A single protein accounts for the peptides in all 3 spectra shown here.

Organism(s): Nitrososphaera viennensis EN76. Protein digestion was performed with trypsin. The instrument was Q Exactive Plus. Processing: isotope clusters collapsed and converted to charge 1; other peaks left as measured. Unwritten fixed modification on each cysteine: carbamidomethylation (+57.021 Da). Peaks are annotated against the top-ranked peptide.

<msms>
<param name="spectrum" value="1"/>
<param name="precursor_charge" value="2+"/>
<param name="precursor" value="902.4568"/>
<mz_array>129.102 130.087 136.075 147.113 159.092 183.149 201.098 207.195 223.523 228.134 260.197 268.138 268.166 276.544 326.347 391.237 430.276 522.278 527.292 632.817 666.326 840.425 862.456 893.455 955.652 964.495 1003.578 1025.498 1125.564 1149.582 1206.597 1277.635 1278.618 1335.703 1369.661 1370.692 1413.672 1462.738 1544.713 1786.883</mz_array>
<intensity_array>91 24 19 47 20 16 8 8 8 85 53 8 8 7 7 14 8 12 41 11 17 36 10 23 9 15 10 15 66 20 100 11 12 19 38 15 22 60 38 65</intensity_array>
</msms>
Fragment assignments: {"y1": 147.113, "y2": 260.197, "y3": 391.237, "y4": 522.278, "y6": 666.326, "y8": 893.455, "y9": 964.495, "y12": 1277.635, "b4": 527.292, "b7": 840.425, "b9": 1025.498, "b13": 1413.672, "b14": 1544.713, "y1-H2O": 129.102, "y1-NH3": 130.087, "b2-NH3": 268.138, "b12-H2O(2+)": 632.817}
Proposed sequence: QRLEPTDANLGSMMLK
Estimated confidence: almost certain, 99%
Other candidates: n/a

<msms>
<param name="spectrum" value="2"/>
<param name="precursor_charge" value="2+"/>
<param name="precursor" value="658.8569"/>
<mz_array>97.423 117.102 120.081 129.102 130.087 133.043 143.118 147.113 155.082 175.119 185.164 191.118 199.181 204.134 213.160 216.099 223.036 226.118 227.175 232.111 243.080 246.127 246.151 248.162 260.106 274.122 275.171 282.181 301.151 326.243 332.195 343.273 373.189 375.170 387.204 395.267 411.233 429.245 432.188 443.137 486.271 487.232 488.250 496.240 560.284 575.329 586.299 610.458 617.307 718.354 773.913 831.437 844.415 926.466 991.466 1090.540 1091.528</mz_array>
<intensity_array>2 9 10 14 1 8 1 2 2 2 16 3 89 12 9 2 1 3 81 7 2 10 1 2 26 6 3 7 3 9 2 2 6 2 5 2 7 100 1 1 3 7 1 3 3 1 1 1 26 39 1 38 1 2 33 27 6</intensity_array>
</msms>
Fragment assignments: {"y1": 147.113, "y2": 204.134, "y3": 275.171, "y4": 332.195, "y5": 429.245, "y6": 560.284, "y7": 617.307, "y8": 718.354, "y9": 831.437, "y10": 991.466, "y10(2+)": 496.240, "y11": 1090.540, "b2": 227.175, "b3": 326.243, "b4": 486.271, "y1-H2O": 129.102, "y1-NH3": 130.087, "y10-H2O(2+)": 487.232, "a2": 199.181, "int PG": 155.082, "int IV-CO": 185.164, "int IV": 213.160, "int PGA": 226.118, "int VC-CO": 232.111, "int CL-CO": 246.127, "int VC": 260.106, "int CL": 274.122, "int IVC": 373.189, "int CLT": 375.170, "int CLTG": 432.188, "immonium C(cam)": 133.043}
Proposed sequence: LIVCLTGMPGAGK
Estimated confidence: almost certain, 99%
Other candidates: n/a

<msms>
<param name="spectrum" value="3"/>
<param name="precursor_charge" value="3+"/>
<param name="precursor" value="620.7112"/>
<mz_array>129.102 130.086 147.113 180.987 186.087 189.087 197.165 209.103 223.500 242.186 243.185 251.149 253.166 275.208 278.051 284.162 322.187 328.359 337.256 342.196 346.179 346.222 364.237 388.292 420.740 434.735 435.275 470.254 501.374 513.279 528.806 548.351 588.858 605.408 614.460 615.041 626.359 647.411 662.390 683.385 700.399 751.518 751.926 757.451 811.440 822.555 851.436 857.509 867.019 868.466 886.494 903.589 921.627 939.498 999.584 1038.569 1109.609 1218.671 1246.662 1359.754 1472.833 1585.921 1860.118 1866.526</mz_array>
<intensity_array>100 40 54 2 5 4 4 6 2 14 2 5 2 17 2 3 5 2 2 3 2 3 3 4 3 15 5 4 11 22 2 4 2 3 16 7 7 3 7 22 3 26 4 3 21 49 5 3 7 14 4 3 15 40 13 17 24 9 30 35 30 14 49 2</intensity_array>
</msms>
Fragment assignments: {"y1": 147.113, "y2": 275.208, "y3": 388.292, "y4": 501.374, "y5": 614.460, "y6": 751.518, "y7": 822.555, "y8": 921.627, "b4": 513.279, "b5": 626.359, "b6": 683.385, "b6(2+)": 342.196, "b7": 811.440, "b8": 868.466, "b8(2+)": 434.735, "b9": 939.498, "b9(2+)": 470.254, "b10": 1038.569, "b11": 1109.609, "b12": 1246.662, "b13": 1359.754, "b14": 1472.833, "b15": 1585.921, "b16(2+)": 857.509, "y1-H2O": 129.102, "y1-NH3": 130.086, "b2-NH3": 253.166, "b8-NH3": 851.436, "a12": 1218.671, "p-NH3(3+)": 615.041, "p": 1860.118, "int GQ": 186.087, "int AH": 209.103, "int LK": 242.186, "int HL": 251.149, "int AHL": 322.187, "int HLI": 364.237, "int AHLI": 435.275}
Proposed sequence: LRQDLGQGAVAHLILKK
Estimated confidence: almost certain, 99%
Other candidates: n/a

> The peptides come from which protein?
Putative dephospho-CoA kinase, CoaE (NVIE_025120, A0A060HTJ2).

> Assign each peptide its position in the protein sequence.
LIVCLTGMPGAGK (7-19), QRLEPTDANLGSMMLK (47-62), LRQDLGQGAVAHLILKK (63-79).

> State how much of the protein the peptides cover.
24% (46 of 193 residues).